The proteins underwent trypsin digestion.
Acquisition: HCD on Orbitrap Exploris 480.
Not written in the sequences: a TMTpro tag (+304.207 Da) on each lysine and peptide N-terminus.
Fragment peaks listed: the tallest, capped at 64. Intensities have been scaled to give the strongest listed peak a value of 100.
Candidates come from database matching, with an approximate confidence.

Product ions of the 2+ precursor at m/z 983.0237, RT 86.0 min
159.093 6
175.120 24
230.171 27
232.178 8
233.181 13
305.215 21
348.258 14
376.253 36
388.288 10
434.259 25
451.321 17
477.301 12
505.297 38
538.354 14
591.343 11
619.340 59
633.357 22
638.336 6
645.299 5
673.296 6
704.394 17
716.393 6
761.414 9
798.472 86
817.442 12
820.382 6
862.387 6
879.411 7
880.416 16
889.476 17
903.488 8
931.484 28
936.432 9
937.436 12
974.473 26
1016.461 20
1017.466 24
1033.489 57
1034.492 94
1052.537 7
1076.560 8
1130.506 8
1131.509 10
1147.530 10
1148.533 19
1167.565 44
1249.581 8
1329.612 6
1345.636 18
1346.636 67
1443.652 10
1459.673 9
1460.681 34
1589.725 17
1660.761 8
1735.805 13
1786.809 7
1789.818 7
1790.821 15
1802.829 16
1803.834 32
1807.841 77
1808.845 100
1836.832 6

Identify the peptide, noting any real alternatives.
1. EAQAGQYDPYSK 0.99

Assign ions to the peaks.
- 305.215: tag ion
- 434.259: b1+
- 451.321: y1+
- 477.301: a2+
- 505.297: b2+
- 538.354: y2+
- 633.357: b3+
- 704.394: b4+
- 761.414: b5+
- 798.472: y4+
- 889.476: b6+
- 1052.537: b7+
- 1076.560: y6+
- 1167.565: b8+

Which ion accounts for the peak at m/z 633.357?
The peak at m/z 633.357 is assigned to b3+, which represents the first 3 residues (EAQ), charge 1+.

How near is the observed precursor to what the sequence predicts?
Using the theoretical m/z of 983.0141, one obtains an error of +9.8 ppm.

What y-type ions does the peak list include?
y1, y2, y4 and y6.